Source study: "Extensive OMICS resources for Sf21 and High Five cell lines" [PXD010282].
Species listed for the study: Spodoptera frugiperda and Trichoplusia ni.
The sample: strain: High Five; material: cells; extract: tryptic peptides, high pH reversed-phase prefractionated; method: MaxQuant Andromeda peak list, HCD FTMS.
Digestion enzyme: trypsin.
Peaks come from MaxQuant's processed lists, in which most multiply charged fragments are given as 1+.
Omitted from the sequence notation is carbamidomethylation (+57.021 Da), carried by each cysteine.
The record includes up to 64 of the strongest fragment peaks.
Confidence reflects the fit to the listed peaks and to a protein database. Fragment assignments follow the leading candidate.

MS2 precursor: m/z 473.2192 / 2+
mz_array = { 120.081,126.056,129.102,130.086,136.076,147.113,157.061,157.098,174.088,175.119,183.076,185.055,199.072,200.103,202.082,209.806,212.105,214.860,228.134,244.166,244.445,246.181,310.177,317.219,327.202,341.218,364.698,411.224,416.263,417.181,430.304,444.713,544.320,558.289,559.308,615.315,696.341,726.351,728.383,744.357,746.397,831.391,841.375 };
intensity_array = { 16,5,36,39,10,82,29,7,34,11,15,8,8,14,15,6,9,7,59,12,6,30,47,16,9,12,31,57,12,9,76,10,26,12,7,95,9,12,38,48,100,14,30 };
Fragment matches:
y1 147.113
y2 310.177
y3 411.224
y4 558.289
y5 615.315
y6 744.357
y7 831.391
b2 202.082
y1-H2O 129.102
y1-NH3 130.086
y6-H2O 726.351
b2-NH3 185.055
a2 174.088
immonium F 120.081
immonium Y 136.076
Match: NSEGFTYK 0.99
Modifications: none
Molecular formula: C42H60N10O15
Precursor error: -0.1 ppm
Share of listed intensity explained: 47%
Protein match: Reticulocalbin-3 (LOC113508566, A0A7E5X2Q6)
Location: 148-155
Observed mass: 944.424 Da
Peptide ends: one end was not made by the enzyme